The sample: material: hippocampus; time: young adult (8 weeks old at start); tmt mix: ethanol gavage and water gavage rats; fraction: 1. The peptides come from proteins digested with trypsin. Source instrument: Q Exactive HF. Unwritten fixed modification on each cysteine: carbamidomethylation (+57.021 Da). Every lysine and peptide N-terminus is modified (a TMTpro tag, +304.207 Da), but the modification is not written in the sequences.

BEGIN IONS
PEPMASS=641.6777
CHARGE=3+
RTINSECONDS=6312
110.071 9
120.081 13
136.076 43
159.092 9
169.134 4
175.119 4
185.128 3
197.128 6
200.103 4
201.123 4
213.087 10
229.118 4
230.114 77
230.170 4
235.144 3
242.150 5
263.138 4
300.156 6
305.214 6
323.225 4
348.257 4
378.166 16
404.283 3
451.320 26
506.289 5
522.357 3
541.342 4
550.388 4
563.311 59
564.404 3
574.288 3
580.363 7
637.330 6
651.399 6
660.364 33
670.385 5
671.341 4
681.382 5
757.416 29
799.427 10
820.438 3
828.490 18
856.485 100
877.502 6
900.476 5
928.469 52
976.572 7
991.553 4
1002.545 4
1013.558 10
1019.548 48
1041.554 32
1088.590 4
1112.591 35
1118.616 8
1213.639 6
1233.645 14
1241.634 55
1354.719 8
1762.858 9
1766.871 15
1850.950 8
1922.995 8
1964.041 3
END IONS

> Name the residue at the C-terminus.
Asparagine, i.e. N.

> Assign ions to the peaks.
230.114 → y2
506.289 → b3
563.311 → b4
660.364 → b5
757.416 → b6
856.485 → b7
1019.548 → b8
1118.616 → b9
1233.645 → b10
213.087 → y2-NH3
828.490 → a7
991.553 → a8
169.134 → internal-PV-CO
185.128 → internal-LA
197.128 → internal-PV
201.123 → internal-DL-CO
229.118 → internal-DL
235.144 → internal-VY-CO
263.138 → internal-VY
300.156 → internal-DLA
378.166 → internal-YVD
574.288 → internal-PVYVD
671.341 → internal-PPVYVD
136.076 → immonium Y
305.214 → intact tag

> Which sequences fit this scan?
GGSGPPVYVDLAYIPN
ID confidence: 99%
Could also be: none found